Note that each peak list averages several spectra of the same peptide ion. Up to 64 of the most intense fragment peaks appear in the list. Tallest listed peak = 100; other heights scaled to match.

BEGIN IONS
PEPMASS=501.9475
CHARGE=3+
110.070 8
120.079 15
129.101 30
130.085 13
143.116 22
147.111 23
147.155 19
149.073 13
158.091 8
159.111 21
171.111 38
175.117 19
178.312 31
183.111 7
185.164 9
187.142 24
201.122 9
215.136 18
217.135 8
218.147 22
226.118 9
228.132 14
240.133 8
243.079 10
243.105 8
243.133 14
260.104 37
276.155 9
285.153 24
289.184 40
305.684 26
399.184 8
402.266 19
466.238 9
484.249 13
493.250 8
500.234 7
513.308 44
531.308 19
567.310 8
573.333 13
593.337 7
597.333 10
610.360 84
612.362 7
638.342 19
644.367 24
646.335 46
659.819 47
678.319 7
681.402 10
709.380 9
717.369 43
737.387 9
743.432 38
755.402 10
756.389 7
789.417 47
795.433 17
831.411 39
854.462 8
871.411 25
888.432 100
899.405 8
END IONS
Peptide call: VQEPLAANAPPQLR (prob. 99%)
Modified residues: none; Intensity explained: 20%; Cleavages seen: 8 of 13; Stretches of unproven order: V1-Q2, E3-L5, P11-L13
Matched peaks: y1 175.12 | y4 513.31 | y5 610.36 | y5²⁺ 305.68 | y6 681.40 | y7 795.43 | b2 228.13 | b5 567.31 | b6 638.34 | b7 709.38 | y1-NH3 158.09 | y5-NH3 593.34

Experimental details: Sample organism: Escherichia coli. For these spectra the fragmentation method was HCD.